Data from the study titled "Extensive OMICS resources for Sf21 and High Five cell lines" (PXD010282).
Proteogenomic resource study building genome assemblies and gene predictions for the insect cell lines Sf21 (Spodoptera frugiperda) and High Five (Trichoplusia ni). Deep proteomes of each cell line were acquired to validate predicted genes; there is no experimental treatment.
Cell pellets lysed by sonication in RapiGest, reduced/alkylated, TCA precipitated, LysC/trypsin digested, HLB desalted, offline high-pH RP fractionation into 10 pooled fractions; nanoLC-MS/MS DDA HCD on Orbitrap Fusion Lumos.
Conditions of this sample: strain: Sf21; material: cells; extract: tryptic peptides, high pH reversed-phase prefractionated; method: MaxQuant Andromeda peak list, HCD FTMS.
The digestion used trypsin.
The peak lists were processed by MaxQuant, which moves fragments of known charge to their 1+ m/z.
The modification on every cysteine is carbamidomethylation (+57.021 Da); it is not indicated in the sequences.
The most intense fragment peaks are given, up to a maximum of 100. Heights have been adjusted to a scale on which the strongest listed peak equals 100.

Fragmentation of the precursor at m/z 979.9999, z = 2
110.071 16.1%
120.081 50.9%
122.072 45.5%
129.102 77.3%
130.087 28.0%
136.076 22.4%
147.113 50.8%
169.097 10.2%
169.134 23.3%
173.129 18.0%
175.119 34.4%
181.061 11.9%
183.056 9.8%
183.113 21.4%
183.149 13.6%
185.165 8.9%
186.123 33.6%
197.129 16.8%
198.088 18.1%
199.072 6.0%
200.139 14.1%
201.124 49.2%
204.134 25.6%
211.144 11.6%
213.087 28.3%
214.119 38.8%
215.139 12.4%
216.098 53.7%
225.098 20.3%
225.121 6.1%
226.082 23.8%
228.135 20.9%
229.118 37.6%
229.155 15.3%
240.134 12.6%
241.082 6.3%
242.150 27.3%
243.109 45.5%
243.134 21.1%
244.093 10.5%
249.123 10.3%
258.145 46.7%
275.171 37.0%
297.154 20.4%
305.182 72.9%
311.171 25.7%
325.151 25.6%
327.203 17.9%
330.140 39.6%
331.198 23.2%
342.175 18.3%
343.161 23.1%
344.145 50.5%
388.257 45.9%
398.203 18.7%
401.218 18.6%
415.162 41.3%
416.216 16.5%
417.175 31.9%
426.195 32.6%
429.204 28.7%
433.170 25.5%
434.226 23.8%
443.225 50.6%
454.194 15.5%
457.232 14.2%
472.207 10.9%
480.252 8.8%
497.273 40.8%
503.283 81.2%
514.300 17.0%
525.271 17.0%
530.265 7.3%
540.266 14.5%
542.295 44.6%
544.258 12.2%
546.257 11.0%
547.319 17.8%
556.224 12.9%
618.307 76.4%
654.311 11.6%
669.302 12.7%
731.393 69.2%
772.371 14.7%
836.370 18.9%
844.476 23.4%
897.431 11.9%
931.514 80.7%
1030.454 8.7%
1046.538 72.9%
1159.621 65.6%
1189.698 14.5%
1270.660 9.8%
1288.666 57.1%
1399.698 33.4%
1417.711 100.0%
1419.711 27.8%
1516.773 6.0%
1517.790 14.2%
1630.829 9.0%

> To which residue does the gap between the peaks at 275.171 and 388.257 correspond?
gap=113.086; residue=leucine or isoleucine (L/I); residue mass=113.084

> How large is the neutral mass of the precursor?
(m/z − 1.00728) × 2 = 1957.985 Da.

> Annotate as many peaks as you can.
y1 at 147.113, y2 at 275.171, y3 at 388.257, y4 at 503.283, y5 at 618.307, y6 at 731.393, y7 at 844.476, y8 at 931.514, y9 at 1046.538, y10 at 1159.621, y11 at 1288.666, y12 at 1417.711, y13 at 1516.773, y14 at 1630.829, b2 at 201.124, b4 at 443.225, b5 at 542.295, y1-H2O at 129.102, y1-NH3 at 130.087, y2-NH3 at 258.145, y11-H2O at 1270.660, y12-H2O at 1399.698, b2-H2O at 183.113, b3-H2O at 311.171, b4-NH3 at 426.195, b5-NH3 at 525.271, b6-NH3 at 654.311, a2 at 173.129, a5 at 514.300, int. NV-CO at 186.123, int. SQ-H2O at 198.088, int. NV at 214.119, int. EL-CO at 215.139, int. SQ at 216.098, int. VE at 229.118, int. LQ at 242.150, int. QN at 243.109, int. EL at 243.134, int. NVE-H2O at 325.151, int. SQN at 330.140, int. NVE at 343.161, int. LDD at 344.145, int. LLDD at 457.232, int. NVEE at 472.207

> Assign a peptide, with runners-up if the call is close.
LSQNVEELDSLLDDLQK, probability 99%